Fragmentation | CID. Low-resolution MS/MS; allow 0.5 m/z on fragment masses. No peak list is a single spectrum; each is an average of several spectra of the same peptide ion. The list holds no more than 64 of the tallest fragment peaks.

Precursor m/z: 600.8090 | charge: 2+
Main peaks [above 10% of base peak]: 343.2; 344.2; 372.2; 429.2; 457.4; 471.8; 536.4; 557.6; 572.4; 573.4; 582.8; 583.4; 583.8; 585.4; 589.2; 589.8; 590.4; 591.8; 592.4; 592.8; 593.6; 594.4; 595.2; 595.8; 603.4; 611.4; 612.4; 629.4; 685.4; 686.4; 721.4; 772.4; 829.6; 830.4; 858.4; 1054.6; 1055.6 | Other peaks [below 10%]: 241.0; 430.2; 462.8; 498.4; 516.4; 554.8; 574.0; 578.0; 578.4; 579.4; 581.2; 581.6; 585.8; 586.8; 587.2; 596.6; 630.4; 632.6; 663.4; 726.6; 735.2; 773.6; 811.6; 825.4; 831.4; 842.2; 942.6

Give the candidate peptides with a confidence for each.
(ac)-SELGSIDNPVK
P(correct): 99%

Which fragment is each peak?
- y4, 457.4
- y5 +D, 572.4
- y6 +I, 685.4
- y7 +S, 772.4
- y8 +G, 829.6
- y9 +L, 942.6
- y9(2+), 471.8
- y10(2+) +E, 536.4
- b3 +(ac)-SEL, 372.2
- b4 +G, 429.2
- b5 +S, 516.4
- b6 +I, 629.4
- b8 +DN, 858.4
- b10 +PV, 1054.6
- y9-H2O(2+), 462.8
- b5-H2O, 498.4
- b6-H2O, 611.4
- y3 or y6(2+), 343.2
- p-H2O(2+), 591.8
- y5+i, 573.4
- b6-H2O+i, 612.4
- b6+i, 630.4
- y6+i, 686.4
- y7+i, 773.6
- y8+i, 830.4
- b10+i, 1055.6

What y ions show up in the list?
y4, y5, y6, y7, y8, y9 and y10.

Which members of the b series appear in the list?
b3, b4, b5, b6, b8 and b10.

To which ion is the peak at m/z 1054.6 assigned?
The ion b10 accounts for m/z 1054.6: the first 10 residues (SELGSIDNPV), charge 1+.